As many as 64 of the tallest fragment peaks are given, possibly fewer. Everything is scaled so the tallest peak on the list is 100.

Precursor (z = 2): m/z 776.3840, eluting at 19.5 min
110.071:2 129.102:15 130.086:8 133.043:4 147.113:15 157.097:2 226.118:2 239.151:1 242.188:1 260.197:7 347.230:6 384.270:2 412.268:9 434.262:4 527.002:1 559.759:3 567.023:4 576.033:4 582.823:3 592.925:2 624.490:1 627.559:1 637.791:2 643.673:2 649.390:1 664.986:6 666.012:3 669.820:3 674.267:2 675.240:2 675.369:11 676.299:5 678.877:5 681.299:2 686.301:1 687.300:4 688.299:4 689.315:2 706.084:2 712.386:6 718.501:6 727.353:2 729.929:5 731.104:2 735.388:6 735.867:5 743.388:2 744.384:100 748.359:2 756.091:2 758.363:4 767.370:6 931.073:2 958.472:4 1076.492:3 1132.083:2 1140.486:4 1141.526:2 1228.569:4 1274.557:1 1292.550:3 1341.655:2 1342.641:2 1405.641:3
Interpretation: GVVRPSM(ox)SQC(cam)SSLK
Match confidence: 0.99
Competing matches: none
PTMs: oxidation on M7 and carbamidomethylation on C10
Molecular formula: C62H110N20O22S2
Precursor mass error: -0.7 ppm
Cleavages seen: 8 of 13
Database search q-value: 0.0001
Protein match: IQ motif and SEC7 domain-containing protein 1 (Iqsec1, Q8R0S2)
Protein's organism: Mus musculus
Neutral mass: 1550.753 Da
Order not shown by the fragments: G1-V2, V3-R4, P5-M7, S8-Q9
Fragment ions: {"147.113": "y1", "260.197": "y2", "347.230": "y3", "434.262": "y4", "1140.486": "y10", "157.097": "b2", "412.268": "b4", "743.388": "b7", "958.472": "b9", "559.759": "b10^2", "1405.641": "b13", "130.086": "y1-17", "242.188": "y2-18", "1228.569": "b12-64", "1274.557": "b12-18", "637.791": "b12-18^2", "1341.655": "b13-64", "129.102": "a2", "384.270": "a4", "744.384": "p-64^2", "767.370": "p-18^2", "133.043": "imm(C(cam))"}

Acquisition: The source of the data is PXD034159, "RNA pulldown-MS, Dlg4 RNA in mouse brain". Sample from Mus musculus. The sample: material: brain lysate; extract: RNA pulldown eluate (biotin elution). Protein digestion was performed with trypsin. Instrument | Q Exactive HF.